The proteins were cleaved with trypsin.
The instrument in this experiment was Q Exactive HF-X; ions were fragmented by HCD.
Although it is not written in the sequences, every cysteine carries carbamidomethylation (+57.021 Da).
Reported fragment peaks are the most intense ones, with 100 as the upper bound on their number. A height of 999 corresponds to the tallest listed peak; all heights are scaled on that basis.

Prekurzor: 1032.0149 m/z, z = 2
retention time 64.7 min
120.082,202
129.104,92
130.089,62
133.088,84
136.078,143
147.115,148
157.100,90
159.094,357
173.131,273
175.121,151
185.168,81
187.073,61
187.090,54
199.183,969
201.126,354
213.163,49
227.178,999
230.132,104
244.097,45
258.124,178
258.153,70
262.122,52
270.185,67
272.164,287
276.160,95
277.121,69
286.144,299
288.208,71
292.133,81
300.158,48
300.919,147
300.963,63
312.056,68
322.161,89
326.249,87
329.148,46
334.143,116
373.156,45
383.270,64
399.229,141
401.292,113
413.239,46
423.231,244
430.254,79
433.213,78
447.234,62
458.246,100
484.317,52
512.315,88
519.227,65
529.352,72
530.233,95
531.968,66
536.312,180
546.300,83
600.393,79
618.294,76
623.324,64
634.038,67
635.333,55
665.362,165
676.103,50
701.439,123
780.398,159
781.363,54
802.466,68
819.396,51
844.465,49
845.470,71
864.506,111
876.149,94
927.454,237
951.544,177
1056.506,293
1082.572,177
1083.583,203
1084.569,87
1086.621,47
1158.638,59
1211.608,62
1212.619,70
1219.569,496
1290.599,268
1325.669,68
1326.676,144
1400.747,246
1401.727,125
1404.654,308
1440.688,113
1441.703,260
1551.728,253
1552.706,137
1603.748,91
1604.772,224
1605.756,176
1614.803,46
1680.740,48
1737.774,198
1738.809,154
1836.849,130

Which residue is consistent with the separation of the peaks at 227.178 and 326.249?
The gap is 99.071, which matches valine (V), residue mass 99.068.

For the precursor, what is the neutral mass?
2062.015 Da = 2 × (m/z − 1.00728).

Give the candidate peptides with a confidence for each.
1. IIVGEFNAYEFDELFEK: 0.99

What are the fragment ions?
227.178 -> b2; 199.183 -> a2; 1219.569 -> y9; 1404.654 -> y11; 286.144 -> internal VGE; 1056.506 -> y8; 1290.599 -> y10; 1551.728 -> y12; 423.231 -> y3; 927.454 -> y7; 120.082 -> Imm-F; 1737.774 -> y14; 536.312 -> y4; 665.362 -> y5; 780.398 -> y6; 147.115 -> y1; 136.078 -> Imm-Y; 399.229 -> internal IVGE; 1836.849 -> y15; 334.143 -> internal GEF; 276.160 -> y2; 129.104 -> y1-H2O; 157.100 -> internal VG; 512.315 -> b5; 326.249 -> b3; 185.168 -> internal IV-CO; 433.213 -> internal VGEF; 258.153 -> y2-H2O; 277.121 -> internal EF; 270.185 -> internal IVG; 383.270 -> b4; 130.089 -> y1-NH3; 187.073 -> internal GE; 262.122 -> internal FN; 484.317 -> a5; 844.465 -> b8; 213.163 -> internal IV; 1680.740 -> y13

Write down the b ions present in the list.
b2, b3, b4, b5 and b8.

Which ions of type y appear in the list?
y1, y2, y3, y4, y5, y6, y7, y8, y9, y10, y11, y12, y13, y14 and y15.

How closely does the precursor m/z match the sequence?
The expected m/z is 1032.0040, making the error +10.5 ppm.